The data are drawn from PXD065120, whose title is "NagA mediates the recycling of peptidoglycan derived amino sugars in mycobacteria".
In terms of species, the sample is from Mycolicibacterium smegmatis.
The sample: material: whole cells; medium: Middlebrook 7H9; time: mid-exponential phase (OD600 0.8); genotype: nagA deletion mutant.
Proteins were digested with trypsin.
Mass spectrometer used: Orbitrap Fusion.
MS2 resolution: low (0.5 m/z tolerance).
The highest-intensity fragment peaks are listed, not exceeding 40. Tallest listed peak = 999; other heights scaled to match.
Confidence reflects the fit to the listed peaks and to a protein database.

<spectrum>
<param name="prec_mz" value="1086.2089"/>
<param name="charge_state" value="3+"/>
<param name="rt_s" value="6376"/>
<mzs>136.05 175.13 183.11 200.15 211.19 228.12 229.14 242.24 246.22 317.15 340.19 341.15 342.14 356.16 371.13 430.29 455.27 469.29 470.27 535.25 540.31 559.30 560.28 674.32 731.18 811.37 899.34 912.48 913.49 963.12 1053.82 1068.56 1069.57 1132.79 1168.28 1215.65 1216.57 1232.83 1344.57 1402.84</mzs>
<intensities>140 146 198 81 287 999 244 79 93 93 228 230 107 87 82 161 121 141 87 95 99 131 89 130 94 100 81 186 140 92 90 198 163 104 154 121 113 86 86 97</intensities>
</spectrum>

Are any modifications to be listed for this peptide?
Modifications to report: none.

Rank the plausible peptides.
VQLNPLEEASAYQQLLDEFGVTHDELAAR [99%]

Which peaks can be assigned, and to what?
mz,ion
136.05,Y immonium
175.13,y1
200.15,a2
211.19,b2-17
228.12,b2
246.22,y2
317.15,y3
341.15,b3
430.29,y4
455.27,b4
535.25,b5-17 or y10^2
559.30,y5
674.32,y6
811.37,y7
912.48,y8
913.49,y8 13C
1068.56,y10
1069.57,y10 13C
1215.65,y11
1216.57,y11 13C
1344.57,y12